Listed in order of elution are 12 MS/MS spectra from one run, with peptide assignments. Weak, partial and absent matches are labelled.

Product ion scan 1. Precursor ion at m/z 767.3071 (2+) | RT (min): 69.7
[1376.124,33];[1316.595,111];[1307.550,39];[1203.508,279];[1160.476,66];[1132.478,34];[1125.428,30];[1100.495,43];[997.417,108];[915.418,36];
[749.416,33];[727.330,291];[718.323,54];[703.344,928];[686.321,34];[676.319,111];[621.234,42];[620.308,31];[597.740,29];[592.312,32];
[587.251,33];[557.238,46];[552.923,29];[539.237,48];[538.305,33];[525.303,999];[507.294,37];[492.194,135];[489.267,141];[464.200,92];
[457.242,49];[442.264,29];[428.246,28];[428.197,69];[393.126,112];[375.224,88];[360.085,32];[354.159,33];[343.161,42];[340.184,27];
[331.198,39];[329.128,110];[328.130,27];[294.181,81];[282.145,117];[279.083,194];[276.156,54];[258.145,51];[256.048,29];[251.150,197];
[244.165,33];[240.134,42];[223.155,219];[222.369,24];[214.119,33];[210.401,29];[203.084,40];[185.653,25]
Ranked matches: no peptide assigned

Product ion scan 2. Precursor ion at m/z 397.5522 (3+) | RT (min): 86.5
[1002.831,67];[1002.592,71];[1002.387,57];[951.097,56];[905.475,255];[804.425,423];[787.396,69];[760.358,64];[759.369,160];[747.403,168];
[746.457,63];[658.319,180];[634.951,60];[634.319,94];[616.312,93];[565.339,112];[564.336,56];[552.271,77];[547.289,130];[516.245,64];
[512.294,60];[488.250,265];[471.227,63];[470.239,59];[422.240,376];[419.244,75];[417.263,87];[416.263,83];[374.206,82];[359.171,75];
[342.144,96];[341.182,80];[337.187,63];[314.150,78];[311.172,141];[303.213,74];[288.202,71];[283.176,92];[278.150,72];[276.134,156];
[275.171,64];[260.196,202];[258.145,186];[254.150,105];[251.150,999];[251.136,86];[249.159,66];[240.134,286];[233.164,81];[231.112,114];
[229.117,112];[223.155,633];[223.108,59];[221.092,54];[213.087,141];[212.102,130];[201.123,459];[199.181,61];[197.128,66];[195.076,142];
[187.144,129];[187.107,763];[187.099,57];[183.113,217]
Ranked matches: not identified

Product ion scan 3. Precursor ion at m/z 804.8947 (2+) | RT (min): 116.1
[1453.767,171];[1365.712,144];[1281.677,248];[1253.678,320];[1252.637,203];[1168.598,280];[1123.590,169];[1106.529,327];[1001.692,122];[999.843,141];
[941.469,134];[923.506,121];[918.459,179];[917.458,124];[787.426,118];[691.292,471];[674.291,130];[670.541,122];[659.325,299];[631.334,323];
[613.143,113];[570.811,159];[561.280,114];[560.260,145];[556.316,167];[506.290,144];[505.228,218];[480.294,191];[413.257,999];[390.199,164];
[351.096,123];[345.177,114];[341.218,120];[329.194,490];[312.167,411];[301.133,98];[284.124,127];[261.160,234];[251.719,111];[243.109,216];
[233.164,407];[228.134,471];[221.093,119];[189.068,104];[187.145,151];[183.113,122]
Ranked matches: not identified

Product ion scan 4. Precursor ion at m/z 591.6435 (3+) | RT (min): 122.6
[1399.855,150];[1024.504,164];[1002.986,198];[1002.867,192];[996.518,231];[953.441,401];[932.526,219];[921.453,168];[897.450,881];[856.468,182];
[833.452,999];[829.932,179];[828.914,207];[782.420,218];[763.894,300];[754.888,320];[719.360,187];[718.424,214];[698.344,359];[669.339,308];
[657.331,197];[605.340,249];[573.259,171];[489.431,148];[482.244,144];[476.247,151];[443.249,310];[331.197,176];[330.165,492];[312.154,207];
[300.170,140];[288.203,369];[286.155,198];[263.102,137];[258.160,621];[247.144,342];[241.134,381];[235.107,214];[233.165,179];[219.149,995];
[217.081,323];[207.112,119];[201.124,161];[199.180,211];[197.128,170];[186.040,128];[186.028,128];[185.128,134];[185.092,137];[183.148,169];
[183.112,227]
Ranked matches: no confident match

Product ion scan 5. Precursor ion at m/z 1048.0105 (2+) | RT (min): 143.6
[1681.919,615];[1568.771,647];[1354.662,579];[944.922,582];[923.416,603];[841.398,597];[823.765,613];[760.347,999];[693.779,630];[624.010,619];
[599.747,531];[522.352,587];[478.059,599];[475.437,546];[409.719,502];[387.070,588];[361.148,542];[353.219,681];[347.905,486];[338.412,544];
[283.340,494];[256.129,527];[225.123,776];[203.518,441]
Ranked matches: no peptide assigned

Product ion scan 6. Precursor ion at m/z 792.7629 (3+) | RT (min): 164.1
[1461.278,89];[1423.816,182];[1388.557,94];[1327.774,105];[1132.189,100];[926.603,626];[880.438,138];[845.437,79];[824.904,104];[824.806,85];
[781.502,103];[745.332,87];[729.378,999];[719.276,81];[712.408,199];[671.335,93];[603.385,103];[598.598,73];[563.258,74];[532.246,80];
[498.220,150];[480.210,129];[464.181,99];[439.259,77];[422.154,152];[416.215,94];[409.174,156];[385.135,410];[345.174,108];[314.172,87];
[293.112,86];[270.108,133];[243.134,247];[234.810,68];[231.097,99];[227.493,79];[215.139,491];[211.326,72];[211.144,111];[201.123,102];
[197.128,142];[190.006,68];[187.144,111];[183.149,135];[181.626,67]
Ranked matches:
1. ELLTEYGFPGDDIPIIKGSALK - about even
Peak identities: y4-17^2+ at 201.12; a2 at 215.14; b2 at 243.13; internal PGD at 270.11; internal PGDD at 385.14; b4-18 at 439.26; internal PGDDI at 498.22; y6 at 603.39; y14^2+ at 712.41; y9 at 926.60; y14 at 1423.82

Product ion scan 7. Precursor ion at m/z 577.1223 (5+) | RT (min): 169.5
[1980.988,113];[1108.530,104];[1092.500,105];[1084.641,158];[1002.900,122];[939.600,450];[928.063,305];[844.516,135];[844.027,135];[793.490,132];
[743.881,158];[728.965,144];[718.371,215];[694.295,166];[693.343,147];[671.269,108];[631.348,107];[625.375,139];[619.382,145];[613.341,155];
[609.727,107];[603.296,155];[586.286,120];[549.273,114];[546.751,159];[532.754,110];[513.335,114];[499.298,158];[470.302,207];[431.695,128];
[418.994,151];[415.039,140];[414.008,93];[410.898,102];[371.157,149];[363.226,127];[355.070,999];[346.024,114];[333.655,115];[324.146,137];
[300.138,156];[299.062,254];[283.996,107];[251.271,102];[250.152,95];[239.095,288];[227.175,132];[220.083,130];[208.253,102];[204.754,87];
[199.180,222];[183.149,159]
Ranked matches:
1. AVYPGTDWHPAMVLIYKPLKGNAVIK - about even
Peak identities: y9^2+ at 470.30; b19^3+ at 718.37; y13^2+ at 728.97; y15^2+ at 844.03; y17^2+ at 928.06; y9 at 939.60

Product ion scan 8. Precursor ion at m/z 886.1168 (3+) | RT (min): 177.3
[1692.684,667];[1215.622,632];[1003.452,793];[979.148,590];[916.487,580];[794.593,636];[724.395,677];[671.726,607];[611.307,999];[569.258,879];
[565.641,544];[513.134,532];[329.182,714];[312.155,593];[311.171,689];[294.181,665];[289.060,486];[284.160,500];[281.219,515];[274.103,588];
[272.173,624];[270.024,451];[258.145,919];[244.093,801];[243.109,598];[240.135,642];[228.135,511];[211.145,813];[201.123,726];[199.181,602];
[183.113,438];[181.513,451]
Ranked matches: no peptide assigned

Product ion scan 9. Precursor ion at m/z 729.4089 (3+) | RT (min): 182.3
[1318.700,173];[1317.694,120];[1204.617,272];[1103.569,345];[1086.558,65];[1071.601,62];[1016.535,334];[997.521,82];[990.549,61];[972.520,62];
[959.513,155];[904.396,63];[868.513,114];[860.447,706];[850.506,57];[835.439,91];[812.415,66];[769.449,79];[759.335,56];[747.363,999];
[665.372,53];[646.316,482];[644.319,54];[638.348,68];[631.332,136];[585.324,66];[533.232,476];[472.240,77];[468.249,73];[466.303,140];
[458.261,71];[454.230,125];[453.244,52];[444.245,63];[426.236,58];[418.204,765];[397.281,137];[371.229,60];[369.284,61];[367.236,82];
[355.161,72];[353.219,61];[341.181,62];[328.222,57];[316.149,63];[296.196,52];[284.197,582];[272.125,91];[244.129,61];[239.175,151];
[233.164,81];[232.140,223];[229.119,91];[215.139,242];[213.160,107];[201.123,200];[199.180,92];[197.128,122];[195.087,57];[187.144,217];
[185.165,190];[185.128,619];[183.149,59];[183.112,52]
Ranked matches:
1. ALVISLDGVLTSGVITLDGEGR at M+1 - highly likely
Peak identities: internal IS-18 at 183.11; b2 at 185.13; internal LV-28 at 185.17; internal LT-28 at 187.14; internal LT-18 at 197.13; internal IS at 201.12; internal LV at 213.16; internal LT at 215.14; internal LD at 229.12; y2 at 232.14; internal SGV at 244.13; internal DGV at 272.13; b3 at 284.20; internal SLD at 316.15; internal ITL at 328.22; a4 at 369.28; internal GVLT at 371.23; b4 at 397.28; y4 at 418.20; b5-18 at 466.30; y5 at 533.23; y6 at 646.32; y7 at 747.36; b8 at 769.45; b9-18 at 850.51; y8 at 860.45; b9 at 868.51; y9 at 959.51; y10 at 1016.54; y11 at 1103.57; y12 at 1204.62; y13 at 1317.69; y13 iso1 at 1318.70

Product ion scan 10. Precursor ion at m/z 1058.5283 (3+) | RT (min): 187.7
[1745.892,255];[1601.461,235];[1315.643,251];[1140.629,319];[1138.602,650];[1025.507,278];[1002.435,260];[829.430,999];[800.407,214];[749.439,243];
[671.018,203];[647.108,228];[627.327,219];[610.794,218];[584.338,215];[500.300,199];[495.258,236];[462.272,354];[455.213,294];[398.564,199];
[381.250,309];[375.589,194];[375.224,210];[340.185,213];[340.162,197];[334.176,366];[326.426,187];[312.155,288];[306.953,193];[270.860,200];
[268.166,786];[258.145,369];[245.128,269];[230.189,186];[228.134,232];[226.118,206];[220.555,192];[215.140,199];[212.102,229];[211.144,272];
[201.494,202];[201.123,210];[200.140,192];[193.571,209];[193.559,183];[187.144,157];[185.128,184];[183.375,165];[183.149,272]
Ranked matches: unidentified

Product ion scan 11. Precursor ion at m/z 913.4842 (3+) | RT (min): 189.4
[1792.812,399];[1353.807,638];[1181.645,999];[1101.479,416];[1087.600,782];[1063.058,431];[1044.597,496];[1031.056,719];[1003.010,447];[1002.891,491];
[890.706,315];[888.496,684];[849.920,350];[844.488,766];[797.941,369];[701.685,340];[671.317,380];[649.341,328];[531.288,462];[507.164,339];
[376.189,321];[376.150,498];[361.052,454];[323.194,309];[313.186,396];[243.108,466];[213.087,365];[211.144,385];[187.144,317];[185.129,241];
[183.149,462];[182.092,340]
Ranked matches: not identified

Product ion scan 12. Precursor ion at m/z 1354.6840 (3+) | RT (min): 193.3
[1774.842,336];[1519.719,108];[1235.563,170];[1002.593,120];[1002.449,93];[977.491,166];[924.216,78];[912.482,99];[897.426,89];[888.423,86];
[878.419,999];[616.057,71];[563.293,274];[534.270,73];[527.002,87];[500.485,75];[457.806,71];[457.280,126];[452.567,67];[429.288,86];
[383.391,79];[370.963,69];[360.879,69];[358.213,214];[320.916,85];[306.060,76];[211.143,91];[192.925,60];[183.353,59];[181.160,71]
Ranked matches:
1. NLVQENTLTVNDLVFPLFVMPGTNAVEEVPSMPGSFR - about even
Peak identities: internal PL at 211.14; internal FPL at 358.21; internal LVFP at 457.28; y5 at 563.29; y8 at 878.42; b8 at 912.48; y9 at 977.49; y11 at 1235.56; y14 at 1519.72; y17 at 1774.84

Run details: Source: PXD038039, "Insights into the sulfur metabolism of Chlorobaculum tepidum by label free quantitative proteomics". The sample was sourced from Chlorobaculum tepidum TLS. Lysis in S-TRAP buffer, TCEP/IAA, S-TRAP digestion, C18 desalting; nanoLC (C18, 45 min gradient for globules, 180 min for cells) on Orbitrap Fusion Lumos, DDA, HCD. The sample: material: whole cell lysate; time: 40 hours post incubation. Enzymatic digestion was performed using trypsin. Dissociation method: HCD.